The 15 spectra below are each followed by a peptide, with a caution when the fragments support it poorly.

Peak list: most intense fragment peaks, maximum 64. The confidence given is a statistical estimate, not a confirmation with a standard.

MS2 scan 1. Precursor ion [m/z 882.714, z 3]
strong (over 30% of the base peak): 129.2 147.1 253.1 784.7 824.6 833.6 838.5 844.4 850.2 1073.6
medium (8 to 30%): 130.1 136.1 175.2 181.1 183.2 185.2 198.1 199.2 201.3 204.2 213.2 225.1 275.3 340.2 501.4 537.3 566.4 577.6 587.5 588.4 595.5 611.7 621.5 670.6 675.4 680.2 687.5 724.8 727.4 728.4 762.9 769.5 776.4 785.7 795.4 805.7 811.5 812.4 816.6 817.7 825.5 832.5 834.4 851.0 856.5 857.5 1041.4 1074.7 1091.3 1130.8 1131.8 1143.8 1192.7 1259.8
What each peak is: 147.1: y1 +K, 275.3: y2 +K, 588.4: y5 +EAL, 687.5: y6 +V, 816.6: y7 +E, 1073.6: y9 +EK, 1130.8: y10 +G, 1259.8: y11 +E, 680.2: y12++ +V, 844.4: y21+++, 253.1: b2 +DH, 340.2: b3 +S, 129.2: y1-H2O, 1091.3: b9-H3PO4, 225.1: a2, 537.3: b5-H3PO4 or y9++, 595.5: b9++ or b10-H3PO4++, 850.2: precursor-H3PO4+++
Interpretation: DHSS[+79.9663]QS[+79.9663]EEEVVEGEKEVEALKK
Probability correct: 75%
Also possible: DHS[+79.9663]S[+79.9663]QSEEEVVEGEKEVEALKK (confidence 10%); DHS[+79.9663]SQS[+79.9663]EEEVVEGEKEVEALKK (confidence 10%)
The fragments leave the site open.

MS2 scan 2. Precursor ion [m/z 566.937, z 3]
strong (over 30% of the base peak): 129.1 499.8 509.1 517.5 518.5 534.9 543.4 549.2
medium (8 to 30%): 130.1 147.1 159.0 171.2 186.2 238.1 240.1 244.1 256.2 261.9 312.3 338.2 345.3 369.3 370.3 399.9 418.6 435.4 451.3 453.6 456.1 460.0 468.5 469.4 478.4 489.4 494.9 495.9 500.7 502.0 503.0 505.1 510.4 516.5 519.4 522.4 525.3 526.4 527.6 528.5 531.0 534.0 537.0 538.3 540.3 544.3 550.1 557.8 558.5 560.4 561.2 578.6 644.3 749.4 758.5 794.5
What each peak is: no assignments
Interpretation: no confident match

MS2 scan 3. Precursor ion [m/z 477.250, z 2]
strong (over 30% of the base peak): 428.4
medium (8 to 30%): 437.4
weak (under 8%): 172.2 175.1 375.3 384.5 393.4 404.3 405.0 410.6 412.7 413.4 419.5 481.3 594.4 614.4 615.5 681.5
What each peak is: no assignments
Interpretation: unassigned

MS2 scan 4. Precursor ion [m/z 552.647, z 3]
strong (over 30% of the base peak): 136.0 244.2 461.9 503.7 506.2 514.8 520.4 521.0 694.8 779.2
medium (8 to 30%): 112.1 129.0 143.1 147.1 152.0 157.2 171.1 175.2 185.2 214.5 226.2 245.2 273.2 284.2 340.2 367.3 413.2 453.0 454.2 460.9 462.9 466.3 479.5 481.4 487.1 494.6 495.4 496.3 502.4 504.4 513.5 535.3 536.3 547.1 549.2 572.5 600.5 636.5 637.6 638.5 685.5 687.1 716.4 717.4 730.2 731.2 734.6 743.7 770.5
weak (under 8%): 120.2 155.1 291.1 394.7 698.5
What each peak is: 147.1: y1 +K, 244.2: y2 +P, 513.5: y5 +PAT, 600.5: y6 +S, 461.9: y9++ +PPK, 687.1: y12++ +IRT[+79.9663], 743.7: y13++ +I, 779.2: y14++ +A, 171.1: b2 +VA, 284.2: b3 +I, 734.6: b6 +IRT[+79.9663], 495.4: y5-H2O, 694.8: y13-H3PO4++, 730.2: y14-H3PO4++, 636.5: b6-H3PO4, 716.4: b6-H2O, 367.3: b7-H3PO4++, 520.4: precursor-H3PO4+++, 547.1: precursor-H2O+++, 717.4: b6-H2O isotope
Interpretation: VAIIRT[+79.9663]PPKSPATPK
Probability correct: 95%
Mods: phosphorylation on T6; Share of listed intensity explained: 40%; Backbone bonds with an ion: 8 of 14

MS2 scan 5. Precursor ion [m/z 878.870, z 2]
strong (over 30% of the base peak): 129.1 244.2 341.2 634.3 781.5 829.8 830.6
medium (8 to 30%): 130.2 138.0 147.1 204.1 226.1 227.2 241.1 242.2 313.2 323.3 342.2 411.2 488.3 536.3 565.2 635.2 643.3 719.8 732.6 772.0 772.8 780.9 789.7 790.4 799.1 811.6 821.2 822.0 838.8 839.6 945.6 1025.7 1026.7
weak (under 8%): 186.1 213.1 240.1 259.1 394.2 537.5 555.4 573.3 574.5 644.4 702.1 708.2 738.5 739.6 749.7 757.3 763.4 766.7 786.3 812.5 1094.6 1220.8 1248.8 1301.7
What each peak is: 147.1: y1 +K, 341.2: y3 +PP, 643.3: y7, 1025.7: y11, 565.2: b5, 129.1: y1-H2O, 323.3: y3-H2O, 1094.6: y12-H3PO4, 1248.8: y14-H3PO4, 786.3: y16-H3PO4++, 226.1: b2-H2O, 313.2: b3-H3PO4, 394.2: b3-NH3, 634.3: b6-H3PO4, 244.2: y2 or b2, 411.2: b3 or y4-NH3, 829.8: precursor-H3PO4++, 635.2: b6-H3PO4 isotope, 1026.7: y11 isotope
Interpretation: SRS[+79.9663]PGS[+79.9663]PVGEGTGSPPK
Probability correct: 75%
Also possible: S[+79.9663]RSPGS[+79.9663]PVGEGTGSPPK (confidence 20%)
The fragments leave the site open.

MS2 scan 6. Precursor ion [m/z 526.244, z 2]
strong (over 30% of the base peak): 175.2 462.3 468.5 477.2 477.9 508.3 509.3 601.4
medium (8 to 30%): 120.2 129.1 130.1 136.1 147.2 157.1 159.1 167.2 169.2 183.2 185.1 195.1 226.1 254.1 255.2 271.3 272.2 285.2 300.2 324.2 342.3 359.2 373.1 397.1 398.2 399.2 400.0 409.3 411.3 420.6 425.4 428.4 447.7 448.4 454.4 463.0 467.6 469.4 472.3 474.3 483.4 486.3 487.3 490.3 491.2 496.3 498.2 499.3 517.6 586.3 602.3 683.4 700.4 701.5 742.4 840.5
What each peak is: 175.2: y1 +R, 272.2: y2 +P, 409.3: y3 +H, 700.4: y6 +PGH, 157.1: y1-H2O, 255.2: y2-NH3, 840.5: y8-H3PO4, 324.2: a3, 254.1: b3-H3PO4 or y2-H2O, 477.2: precursor-H3PO4++, 517.6: precursor-H2O++, 701.5: y6 isotope
Interpretation: IT[+79.9663]GPGHHPR
Probability correct: 98%
Mods: phosphorylation on T2; Share of listed intensity explained: 23%; Backbone bonds with an ion: 4 of 8

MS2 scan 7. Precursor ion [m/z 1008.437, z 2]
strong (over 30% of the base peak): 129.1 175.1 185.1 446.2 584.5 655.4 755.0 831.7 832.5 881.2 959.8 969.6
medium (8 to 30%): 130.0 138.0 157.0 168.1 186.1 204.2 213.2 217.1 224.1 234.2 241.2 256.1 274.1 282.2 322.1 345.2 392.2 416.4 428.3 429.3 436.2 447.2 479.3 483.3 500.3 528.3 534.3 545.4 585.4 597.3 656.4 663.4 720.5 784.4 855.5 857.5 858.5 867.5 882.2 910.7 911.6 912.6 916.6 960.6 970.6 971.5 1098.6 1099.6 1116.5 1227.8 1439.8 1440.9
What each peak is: 175.1: y1 +R, 345.2: y3 +GI, 416.4: y4 +A, 584.5: y6 +PA, 655.4: y7 +A, 784.4: y8 +E, 855.5: y9 +A, 912.6: y10 +G, 969.6: y11 +G, 1098.6: y12 +E, 1227.8: y13 +E, 1439.8: y15 +PD, 720.5: y15++, 832.5: y17++ +GS[+79.9663], 881.2: y18++ +P, 916.6: y19++ +A, 185.1: b2 +SP, 256.1: b3 +A, 755.0: y16-H3PO4++, 867.5: y19-H3PO4++, 392.2: b5-H2O, 479.3: b6-H3PO4, 157.0: a2, 959.8: precursor-H3PO4++, 585.4: y6 isotope, 656.4: y7 isotope, 970.6: y11 isotope, 1099.6: y12 isotope, 1440.9: y15 isotope
Interpretation: SPAPGS[+79.9663]PDEEGGAEAPAAGIR
Probability correct: 99%
Mods: phosphorylation on S6; Share of listed intensity explained: 53%; Backbone bonds with an ion: 15 of 20

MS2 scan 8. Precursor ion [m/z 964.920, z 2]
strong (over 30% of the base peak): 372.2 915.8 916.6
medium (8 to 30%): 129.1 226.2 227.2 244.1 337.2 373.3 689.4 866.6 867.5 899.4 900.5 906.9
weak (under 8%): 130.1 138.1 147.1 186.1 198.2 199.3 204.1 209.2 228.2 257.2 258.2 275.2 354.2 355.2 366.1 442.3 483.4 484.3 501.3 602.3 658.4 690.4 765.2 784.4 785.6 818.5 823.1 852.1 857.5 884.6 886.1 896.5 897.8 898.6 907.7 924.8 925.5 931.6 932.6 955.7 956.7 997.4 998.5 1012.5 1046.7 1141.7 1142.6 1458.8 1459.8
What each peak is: no assignments
Interpretation: not identified

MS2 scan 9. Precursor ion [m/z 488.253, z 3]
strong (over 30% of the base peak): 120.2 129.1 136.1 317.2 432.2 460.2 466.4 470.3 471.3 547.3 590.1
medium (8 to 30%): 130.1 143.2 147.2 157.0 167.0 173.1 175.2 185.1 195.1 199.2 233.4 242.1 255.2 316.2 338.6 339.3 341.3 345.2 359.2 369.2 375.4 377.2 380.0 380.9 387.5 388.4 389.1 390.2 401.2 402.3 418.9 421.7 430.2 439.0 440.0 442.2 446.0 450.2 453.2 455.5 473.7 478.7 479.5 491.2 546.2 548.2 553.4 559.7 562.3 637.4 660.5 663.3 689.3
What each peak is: 175.2: y1 +R, 369.2: y3 +PP, 466.4: y4 +P, 317.2: y5++ +S[+79.9663], 242.1: b2 +LQ, 339.3: b3 +P, 470.3: y9-H3PO4++ or y8++
Interpretation: LQPSPPPLS[+79.9663]PPPR
Probability correct: 75%
Also possible: LQPS[+79.9663]PPPLSPPPR (confidence 20%)
The fragments leave the site open.

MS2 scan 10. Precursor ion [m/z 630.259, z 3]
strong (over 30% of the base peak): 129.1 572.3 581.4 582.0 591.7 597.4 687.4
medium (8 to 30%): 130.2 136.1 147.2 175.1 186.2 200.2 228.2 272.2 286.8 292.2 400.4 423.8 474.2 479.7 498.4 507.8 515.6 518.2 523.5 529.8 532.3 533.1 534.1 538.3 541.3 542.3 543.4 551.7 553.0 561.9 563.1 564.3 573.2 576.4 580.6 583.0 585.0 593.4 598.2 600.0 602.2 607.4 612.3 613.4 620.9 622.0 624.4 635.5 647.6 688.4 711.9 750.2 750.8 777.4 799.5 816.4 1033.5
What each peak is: 175.1: y1 +R, 272.2: y2 +P, 400.4: y3 +K, 572.3: y5 +GD, 687.4: y6 +D, 816.4: y7 +E, 507.8: y9++ +PT, 591.7: y10++ +S[+79.9663], 799.5: y14++, 292.2: b2 +YK, 600.0: y11-H3PO4++, 635.5: y12-H3PO4++, 553.0: b10-H3PO4++, 597.4: precursor-H3PO4+++, 624.4: precursor-H2O+++, 136.1: Imm-Y, 688.4: y6 isotope
Interpretation: YKDDADS[+79.9663]PTEDGDKPR
Probability correct: 98%
Mods: phosphorylation on S7; Share of listed intensity explained: 30%; Backbone bonds with an ion: 9 of 15

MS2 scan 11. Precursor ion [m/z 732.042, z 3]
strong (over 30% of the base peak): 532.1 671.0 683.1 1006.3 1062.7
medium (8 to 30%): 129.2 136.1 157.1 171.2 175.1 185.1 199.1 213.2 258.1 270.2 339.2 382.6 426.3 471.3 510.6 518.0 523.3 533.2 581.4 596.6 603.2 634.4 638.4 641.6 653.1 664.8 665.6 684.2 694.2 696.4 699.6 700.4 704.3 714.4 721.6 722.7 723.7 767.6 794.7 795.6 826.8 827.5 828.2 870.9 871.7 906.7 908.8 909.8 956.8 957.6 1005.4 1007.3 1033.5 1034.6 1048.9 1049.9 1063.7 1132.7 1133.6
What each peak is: no assignments
Interpretation: unknown

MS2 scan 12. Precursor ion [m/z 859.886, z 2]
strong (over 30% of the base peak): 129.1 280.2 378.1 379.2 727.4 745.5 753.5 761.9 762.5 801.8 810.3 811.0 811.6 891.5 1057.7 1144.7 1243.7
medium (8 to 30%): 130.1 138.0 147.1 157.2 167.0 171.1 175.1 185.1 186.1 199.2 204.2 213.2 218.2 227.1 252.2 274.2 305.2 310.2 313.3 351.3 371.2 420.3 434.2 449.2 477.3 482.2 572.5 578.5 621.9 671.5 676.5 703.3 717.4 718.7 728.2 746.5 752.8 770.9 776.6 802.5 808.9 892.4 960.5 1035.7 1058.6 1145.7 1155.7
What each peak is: 147.1: y1 +K, 305.2: y3 +GT, 434.2: y4 +E, 676.5: y6 +LE, 891.5: y8 +KS, 1155.7: y10 +PS[+79.9663], 578.5: y10++, 621.9: y11++ +S, 671.5: y12++ +V, 776.6: y14++ +PL, 378.1: b3 +S[+79.9663]PL, 477.3: b4 +V, 129.1: y1-H2O, 960.5: y9-H3PO4, 1057.7: y10-H3PO4, 1144.7: y11-H3PO4, 1243.7: y12-H3PO4, 167.0: b2-H3PO4, 280.2: b3-H3PO4, 449.2: a4, 811.0: precursor-H3PO4++, 892.4: y8 isotope, 1058.6: y10-H3PO4 isotope, 1145.7: y11-H3PO4 isotope
Interpretation: S[+79.9663]PLVSPS[+79.9663]KSLEEGTK
Probability correct: 60%
Also possible: S[+79.9663]PLVSPSKS[+79.9663]LEEGTK (confidence 35%)
The fragments leave the site open.

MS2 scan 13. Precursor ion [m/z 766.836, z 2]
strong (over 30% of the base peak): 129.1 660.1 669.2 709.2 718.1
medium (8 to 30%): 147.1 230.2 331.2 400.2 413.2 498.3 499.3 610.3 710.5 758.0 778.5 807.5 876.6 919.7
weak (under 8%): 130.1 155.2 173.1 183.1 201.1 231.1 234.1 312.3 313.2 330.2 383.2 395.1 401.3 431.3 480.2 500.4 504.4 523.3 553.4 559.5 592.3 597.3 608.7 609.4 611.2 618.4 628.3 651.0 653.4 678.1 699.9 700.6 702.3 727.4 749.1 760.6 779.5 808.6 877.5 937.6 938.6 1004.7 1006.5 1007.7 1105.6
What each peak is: 147.1: y1 +K, 234.1: y2 +S, 331.2: y3 +P, 498.3: y4 +S[+79.9663], 597.3: y5 +V, 710.5: y6 +L, 807.5: y7 +P, 702.3: y12++, 201.1: b2 +EA, 330.2: b3 +E, 431.3: b4 +T, 129.1: y1-H2O, 400.2: y4-H3PO4, 480.2: y4-H2O, 876.6: y8-H3PO4, 1004.7: y9-H3PO4, 1105.6: y10-H3PO4, 653.4: y12-H3PO4++, 183.1: b2-H2O, 312.3: b3-H2O, 413.2: b4-H2O, 628.3: b6-H3PO4, 709.2: b6-NH3, 937.6: b9-H3PO4, 173.1: a2, 718.1: precursor-H3PO4++, 758.0: precursor-H2O++, 401.3: y4-H3PO4 isotope, 808.6: y7 isotope, 877.5: y8-H3PO4 isotope, 938.6: b9-H3PO4 isotope
Interpretation: EAETKS[+79.9663]PLVS[+79.9663]PSK
Probability correct: 98%
Mods: phosphorylation on S6 and phosphorylation on S10; Share of listed intensity explained: 62%; Backbone bonds with an ion: 11 of 12

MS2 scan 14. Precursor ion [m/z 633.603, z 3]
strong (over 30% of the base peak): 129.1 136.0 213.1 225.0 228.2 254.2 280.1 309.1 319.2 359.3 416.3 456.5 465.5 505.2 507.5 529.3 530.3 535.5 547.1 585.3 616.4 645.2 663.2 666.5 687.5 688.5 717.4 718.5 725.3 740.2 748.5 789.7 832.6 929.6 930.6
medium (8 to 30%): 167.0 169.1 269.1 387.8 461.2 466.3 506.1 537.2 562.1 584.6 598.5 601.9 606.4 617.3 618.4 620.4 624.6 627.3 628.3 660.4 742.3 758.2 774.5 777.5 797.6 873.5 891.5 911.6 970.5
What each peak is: 319.2: y3 +TAK, 529.3: y5 +PI, 616.4: y6 +S, 717.4: y7 +T, 929.6: y9 +PD, 465.5: y9++, 970.5: b8, 461.2: b4-H3PO4, 645.2: b6-H3PO4, 832.6: y8 or b15-H2O++, 617.3: y6 isotope, 718.5: y7 isotope, 930.6: y9 isotope
Interpretation: SHS[+79.9663]S[+79.9663]PSLNPDTSPITAK
Probability correct: 50%
Also possible: S[+79.9663]HSS[+79.9663]PSLNPDTSPITAK (confidence 30%); S[+79.9663]HS[+79.9663]SPSLNPDTSPITAK (confidence 10%); SHSS[+79.9663]PS[+79.9663]LNPDTSPITAK (confidence 5%)
The fragments leave the site open.

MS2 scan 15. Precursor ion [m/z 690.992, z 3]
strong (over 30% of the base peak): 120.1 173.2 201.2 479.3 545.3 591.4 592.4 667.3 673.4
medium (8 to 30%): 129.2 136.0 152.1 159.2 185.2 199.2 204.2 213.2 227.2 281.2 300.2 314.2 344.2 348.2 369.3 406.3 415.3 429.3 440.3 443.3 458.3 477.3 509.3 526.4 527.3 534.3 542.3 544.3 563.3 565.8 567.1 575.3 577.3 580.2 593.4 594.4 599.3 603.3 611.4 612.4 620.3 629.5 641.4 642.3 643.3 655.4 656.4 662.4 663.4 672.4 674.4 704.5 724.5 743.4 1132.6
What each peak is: 406.3: y4, 477.3: y5 +A, 534.3: y6 +G, 591.4: y7 +G, 704.5: y8 +L, 201.2: b2 +TV, 314.2: b3 +L, 443.3: b4 +E, 629.5: b6 +SV, 509.3: y11-H3PO4++, 1132.6: y12-H3PO4, 724.5: b7-H2O, 527.3: b10-H2O++, 173.2: a2, 592.4: y7 isotope
Interpretation: TVLESVLVDDS[+79.9663]ELGGAGSSR
Probability correct: 95%
Mods: phosphorylation on S11; Share of listed intensity explained: 30%; Backbone bonds with an ion: 9 of 19

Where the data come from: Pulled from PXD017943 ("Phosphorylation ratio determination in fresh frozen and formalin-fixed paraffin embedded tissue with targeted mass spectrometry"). Sample origin: Homo sapiens. Acquisition instrument: Orbitrap Fusion Lumos. The fragment scans are low resolution (about ±0.5 m/z).